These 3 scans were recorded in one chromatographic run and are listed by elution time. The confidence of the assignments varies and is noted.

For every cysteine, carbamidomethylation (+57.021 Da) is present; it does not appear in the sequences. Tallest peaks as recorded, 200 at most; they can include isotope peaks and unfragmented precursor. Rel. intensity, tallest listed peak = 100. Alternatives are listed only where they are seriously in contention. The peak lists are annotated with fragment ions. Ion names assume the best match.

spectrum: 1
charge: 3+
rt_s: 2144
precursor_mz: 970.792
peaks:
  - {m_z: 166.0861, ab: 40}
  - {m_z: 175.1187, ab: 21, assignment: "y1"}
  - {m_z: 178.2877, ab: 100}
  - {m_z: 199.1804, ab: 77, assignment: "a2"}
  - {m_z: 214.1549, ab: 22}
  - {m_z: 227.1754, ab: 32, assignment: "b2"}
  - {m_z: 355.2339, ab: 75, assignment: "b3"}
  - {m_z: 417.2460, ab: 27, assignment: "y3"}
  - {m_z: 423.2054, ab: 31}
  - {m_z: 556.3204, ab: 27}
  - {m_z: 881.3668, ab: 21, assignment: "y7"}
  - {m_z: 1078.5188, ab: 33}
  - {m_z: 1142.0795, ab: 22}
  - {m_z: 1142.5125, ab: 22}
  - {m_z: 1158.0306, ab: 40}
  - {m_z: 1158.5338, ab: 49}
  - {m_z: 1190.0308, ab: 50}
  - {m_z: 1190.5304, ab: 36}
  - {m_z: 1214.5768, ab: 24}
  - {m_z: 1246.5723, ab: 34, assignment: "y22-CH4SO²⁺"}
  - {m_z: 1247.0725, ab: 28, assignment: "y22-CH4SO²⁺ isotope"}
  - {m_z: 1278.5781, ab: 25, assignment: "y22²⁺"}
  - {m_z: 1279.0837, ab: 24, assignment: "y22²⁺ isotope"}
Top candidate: IIQICGGLSDREM(ox)EAQVLDSM(ox)DLER (90%)
Bonds covered: 5 of 24
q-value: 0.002

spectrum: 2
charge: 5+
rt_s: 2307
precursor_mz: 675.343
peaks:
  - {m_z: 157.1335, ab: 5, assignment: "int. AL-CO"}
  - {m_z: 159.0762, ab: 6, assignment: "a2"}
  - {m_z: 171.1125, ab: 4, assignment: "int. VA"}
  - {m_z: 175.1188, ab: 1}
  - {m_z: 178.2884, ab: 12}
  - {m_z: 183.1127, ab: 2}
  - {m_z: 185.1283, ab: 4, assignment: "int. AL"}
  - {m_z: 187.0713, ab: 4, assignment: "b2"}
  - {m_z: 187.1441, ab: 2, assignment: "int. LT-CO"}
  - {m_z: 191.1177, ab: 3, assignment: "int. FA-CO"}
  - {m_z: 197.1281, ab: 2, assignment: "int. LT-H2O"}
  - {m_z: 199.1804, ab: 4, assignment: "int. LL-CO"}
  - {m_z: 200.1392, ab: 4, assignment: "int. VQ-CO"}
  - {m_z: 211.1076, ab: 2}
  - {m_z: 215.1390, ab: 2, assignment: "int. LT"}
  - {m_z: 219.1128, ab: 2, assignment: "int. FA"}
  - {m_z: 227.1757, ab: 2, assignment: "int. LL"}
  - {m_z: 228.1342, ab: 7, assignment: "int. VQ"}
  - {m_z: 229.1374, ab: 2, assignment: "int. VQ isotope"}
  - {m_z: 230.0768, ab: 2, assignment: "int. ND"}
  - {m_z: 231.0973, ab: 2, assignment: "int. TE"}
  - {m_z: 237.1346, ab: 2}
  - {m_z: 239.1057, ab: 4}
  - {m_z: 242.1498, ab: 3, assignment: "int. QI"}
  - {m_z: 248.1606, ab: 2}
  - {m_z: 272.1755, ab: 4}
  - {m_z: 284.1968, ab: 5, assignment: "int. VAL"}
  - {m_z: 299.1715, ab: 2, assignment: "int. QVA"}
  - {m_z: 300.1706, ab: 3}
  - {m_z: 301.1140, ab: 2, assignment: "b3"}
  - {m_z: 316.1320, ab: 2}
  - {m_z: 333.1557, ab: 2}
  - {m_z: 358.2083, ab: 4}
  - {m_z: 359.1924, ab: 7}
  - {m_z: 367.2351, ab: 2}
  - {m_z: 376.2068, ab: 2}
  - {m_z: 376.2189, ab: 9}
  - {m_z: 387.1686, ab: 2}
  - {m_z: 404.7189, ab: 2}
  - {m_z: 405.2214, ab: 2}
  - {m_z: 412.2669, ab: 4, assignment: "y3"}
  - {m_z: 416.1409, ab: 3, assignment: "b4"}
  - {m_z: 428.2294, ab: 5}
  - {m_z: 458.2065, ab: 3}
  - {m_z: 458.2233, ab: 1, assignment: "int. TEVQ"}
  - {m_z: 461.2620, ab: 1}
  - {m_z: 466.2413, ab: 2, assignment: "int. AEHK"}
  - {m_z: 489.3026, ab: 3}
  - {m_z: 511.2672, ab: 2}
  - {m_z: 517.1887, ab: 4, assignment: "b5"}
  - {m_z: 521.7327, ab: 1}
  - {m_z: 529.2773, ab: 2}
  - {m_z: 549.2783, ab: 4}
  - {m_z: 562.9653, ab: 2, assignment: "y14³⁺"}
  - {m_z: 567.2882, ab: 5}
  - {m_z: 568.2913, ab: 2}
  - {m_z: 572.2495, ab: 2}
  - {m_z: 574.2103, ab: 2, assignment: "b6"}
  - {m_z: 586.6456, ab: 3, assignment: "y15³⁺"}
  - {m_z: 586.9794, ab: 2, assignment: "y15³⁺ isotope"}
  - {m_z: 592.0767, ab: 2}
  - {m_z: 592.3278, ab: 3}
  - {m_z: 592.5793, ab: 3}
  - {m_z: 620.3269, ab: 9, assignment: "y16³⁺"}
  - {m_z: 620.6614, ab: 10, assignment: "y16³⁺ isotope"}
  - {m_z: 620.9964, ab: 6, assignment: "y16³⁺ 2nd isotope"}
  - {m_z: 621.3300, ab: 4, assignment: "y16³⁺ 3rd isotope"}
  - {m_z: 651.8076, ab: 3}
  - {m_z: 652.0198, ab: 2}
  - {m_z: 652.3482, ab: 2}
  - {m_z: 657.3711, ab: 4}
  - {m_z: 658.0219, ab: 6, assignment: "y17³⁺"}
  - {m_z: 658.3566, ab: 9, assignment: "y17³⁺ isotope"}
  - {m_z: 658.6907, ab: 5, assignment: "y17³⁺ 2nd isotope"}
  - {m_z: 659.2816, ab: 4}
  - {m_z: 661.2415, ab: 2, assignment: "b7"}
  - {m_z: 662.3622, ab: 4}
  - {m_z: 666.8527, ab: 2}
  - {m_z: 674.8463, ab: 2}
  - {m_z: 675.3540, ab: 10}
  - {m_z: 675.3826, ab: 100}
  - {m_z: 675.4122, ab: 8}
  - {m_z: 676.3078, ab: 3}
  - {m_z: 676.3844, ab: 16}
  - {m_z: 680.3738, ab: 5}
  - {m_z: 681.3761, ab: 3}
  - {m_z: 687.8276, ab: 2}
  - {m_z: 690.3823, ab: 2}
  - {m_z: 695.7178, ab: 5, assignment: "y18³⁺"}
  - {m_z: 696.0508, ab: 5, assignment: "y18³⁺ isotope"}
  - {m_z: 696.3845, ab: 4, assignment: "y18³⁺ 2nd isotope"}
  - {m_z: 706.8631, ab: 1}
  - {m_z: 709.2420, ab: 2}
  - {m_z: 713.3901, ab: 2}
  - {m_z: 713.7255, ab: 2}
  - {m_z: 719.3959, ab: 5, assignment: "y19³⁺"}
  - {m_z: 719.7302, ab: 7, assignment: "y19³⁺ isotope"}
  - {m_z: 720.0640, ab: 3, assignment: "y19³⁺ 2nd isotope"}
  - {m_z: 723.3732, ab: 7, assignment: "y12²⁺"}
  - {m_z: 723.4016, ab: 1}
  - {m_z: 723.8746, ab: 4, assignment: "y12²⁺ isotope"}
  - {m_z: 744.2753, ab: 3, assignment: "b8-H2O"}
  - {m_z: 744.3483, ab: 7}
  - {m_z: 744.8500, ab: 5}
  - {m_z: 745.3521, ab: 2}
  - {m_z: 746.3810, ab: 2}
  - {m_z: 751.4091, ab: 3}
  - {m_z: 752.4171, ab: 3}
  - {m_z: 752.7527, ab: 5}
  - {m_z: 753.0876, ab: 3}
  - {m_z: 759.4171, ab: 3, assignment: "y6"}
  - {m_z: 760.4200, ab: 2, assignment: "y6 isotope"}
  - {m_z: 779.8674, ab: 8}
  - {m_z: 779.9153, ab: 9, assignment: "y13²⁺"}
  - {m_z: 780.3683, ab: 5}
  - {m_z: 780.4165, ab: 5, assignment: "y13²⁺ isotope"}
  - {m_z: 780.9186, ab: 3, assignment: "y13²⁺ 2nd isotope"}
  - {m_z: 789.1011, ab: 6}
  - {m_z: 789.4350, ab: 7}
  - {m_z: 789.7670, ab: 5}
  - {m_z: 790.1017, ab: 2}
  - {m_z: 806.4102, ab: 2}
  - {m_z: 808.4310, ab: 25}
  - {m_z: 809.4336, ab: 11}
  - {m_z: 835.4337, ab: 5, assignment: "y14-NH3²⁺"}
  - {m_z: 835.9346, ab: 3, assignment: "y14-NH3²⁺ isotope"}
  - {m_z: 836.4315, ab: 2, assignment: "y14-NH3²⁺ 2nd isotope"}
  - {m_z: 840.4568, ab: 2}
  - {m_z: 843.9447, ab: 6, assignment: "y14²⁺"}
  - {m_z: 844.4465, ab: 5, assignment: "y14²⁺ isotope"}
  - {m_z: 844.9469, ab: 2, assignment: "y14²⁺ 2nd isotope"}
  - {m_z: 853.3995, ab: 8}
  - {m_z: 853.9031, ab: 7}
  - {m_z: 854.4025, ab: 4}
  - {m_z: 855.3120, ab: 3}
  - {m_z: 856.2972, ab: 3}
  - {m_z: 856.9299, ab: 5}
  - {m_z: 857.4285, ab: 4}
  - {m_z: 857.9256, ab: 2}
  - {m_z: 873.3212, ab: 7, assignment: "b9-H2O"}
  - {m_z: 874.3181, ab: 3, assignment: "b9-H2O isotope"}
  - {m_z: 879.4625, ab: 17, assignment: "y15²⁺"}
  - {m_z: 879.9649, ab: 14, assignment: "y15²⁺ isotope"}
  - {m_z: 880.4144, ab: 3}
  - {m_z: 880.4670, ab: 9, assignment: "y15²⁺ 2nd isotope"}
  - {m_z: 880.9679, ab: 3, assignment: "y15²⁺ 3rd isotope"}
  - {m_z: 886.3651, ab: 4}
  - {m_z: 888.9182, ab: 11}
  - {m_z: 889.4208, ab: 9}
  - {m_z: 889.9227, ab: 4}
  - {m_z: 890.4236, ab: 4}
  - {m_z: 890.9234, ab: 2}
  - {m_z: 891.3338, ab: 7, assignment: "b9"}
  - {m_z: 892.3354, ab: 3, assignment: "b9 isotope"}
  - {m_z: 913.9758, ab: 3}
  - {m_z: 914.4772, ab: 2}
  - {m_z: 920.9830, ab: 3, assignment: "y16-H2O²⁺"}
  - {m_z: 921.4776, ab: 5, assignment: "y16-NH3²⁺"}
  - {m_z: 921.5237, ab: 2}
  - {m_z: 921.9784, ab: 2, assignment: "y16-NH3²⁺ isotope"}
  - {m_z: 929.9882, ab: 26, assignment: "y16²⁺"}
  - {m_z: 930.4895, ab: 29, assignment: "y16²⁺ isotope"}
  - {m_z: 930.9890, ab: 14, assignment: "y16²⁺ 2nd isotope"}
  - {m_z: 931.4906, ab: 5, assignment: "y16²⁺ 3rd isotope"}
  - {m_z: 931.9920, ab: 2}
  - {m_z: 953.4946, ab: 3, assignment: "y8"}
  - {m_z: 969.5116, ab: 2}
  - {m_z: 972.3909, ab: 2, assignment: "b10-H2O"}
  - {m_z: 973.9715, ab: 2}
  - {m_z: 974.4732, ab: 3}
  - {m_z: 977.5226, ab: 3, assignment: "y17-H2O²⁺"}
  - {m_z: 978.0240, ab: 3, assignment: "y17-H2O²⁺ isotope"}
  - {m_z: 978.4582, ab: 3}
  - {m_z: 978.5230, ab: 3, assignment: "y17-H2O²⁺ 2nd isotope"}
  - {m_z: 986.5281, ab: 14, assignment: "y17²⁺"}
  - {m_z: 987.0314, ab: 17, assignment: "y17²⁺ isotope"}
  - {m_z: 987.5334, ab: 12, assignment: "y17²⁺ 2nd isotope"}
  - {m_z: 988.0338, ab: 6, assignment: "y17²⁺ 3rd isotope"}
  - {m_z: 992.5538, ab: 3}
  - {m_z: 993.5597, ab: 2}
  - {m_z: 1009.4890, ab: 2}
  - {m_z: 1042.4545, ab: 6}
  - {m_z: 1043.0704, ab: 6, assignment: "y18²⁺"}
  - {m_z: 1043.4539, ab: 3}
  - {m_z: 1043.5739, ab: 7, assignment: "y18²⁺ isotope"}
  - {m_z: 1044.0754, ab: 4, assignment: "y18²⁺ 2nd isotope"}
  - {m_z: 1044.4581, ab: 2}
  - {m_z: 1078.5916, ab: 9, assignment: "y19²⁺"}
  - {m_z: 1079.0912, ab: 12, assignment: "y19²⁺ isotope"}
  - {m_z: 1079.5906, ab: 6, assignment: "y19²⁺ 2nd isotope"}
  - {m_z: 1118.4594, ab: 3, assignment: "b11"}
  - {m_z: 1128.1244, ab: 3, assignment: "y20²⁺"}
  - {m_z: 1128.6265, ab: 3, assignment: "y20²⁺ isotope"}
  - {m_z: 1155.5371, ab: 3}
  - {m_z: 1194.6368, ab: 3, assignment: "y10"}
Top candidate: DANDTGSTEVQVALLTAQINHLQGHFAEHKK (99%)
Bonds covered: 20 of 30
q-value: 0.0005

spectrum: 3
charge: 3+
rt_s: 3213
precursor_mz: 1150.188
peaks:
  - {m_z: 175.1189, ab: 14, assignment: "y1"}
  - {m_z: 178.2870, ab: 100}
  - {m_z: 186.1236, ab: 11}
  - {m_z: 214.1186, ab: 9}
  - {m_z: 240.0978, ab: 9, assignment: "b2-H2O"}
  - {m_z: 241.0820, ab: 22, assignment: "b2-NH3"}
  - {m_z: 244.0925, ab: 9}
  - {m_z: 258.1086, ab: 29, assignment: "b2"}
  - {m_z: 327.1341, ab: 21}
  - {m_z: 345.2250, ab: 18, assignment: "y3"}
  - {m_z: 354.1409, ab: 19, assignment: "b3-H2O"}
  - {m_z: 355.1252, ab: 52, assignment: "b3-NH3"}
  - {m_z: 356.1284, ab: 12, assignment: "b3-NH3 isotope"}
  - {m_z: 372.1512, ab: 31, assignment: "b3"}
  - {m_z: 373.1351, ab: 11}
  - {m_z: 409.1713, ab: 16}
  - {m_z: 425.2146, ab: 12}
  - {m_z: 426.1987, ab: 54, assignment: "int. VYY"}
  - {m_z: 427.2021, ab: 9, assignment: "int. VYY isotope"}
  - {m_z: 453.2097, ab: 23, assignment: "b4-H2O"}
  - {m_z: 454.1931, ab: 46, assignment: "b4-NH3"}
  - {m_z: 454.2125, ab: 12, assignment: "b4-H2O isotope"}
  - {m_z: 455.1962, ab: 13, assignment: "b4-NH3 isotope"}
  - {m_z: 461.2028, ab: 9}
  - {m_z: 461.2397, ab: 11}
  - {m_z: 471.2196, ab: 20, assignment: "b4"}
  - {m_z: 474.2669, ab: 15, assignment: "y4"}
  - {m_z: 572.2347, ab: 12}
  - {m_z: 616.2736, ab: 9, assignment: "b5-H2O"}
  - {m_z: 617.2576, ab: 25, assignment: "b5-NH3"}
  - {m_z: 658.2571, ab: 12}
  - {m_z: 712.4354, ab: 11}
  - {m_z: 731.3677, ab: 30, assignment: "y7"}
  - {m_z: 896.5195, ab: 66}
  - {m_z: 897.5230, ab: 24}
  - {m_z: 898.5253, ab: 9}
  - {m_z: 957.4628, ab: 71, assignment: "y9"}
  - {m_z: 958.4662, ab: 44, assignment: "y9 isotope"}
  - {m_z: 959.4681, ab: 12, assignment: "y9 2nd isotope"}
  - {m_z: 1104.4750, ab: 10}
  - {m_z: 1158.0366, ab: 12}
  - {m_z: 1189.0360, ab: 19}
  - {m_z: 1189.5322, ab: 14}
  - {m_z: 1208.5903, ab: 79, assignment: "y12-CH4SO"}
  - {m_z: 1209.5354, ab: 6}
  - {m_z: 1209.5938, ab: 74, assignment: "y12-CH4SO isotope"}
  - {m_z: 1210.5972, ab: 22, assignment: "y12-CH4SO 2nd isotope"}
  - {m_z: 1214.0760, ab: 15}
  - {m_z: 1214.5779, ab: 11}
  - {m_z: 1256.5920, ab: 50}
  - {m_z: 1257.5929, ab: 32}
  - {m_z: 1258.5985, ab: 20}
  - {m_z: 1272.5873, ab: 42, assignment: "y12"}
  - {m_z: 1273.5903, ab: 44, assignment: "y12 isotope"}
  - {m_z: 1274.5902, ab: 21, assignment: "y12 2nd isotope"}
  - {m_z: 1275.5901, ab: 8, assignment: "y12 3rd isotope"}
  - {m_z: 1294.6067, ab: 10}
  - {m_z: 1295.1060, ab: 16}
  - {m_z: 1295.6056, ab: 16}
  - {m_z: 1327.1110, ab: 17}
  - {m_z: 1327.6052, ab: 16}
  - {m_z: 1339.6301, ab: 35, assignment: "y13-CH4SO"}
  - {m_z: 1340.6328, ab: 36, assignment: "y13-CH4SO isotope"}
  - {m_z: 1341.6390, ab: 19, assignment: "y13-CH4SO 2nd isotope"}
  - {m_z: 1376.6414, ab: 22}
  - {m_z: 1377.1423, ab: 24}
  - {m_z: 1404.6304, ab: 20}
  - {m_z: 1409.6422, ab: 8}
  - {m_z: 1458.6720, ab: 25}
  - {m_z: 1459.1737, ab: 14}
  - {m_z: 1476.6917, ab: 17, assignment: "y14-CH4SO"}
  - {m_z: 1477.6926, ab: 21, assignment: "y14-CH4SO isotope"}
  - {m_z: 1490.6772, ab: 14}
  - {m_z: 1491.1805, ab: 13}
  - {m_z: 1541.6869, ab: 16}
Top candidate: QENVYYYITTLNENYHMPAM(ox)PEGAEEGIR (50%); or QENVYYYITTLNENYHM(ox)PAMPEGAEEGIR (40%)
The fragments leave the site open.

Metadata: Organism(s): Escherichia coli. Recorded for this sample: run type: fraction series; strain: K12; material: affinity pull-down eluate from cell lysate; genotype: SPA-tagged yacL; treatment: anti-FLAG pull-down, bait YacL; extract: sulfo-SDA crosslinked tryptic peptides, peptide size exclusion fraction; fraction: SEC fraction 06. The peptides come from proteins digested with trypsin. These spectra were measured on Orbitrap Fusion Lumos.